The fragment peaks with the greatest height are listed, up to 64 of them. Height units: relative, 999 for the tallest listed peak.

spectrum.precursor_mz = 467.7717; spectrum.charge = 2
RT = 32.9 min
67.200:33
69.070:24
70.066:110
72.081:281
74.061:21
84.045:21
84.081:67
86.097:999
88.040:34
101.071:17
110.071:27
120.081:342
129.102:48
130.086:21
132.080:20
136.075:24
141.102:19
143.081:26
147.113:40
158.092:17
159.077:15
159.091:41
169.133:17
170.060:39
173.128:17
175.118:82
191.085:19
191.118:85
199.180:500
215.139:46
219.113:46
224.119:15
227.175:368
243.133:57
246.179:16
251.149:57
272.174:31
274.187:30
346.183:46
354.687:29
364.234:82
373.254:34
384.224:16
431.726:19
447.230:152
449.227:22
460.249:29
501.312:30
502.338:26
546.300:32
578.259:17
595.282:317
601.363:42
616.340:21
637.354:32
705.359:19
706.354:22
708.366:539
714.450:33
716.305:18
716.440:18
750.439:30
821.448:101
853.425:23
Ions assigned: 175.118 is y1, 595.282 is y5, 708.366 is y6, 354.687 is y6^2+, 821.448 is y7, 227.175 is b2, 158.092 is y1-NH3, 578.259 is y5-NH3, 199.180 is a2, 215.139 is internal IE-CO, 243.133 is internal IE, 84.045 is immonium E-H2O, 86.097 is immonium L/I, 120.081 is immonium F
What it could be:
- ILIEGFSR 95%
Calculated mass: 933.5284 Da | Share of listed intensity explained: 63% | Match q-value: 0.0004 | Protein's organism: Nezara viridula

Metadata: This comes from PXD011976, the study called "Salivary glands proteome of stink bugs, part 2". Species of origin: Nezara viridula. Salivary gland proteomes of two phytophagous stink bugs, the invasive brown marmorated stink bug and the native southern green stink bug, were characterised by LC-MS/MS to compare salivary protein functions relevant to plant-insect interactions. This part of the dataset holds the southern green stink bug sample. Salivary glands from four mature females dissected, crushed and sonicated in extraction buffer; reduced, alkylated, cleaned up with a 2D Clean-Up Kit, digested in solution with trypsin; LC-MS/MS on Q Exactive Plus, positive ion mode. Sample details: material: salivary glands; sex and stage: mature female; extract: soluble protein extract, trypsin digest. The peptides come from proteins digested with trypsin. Recorded on Q Exactive Plus.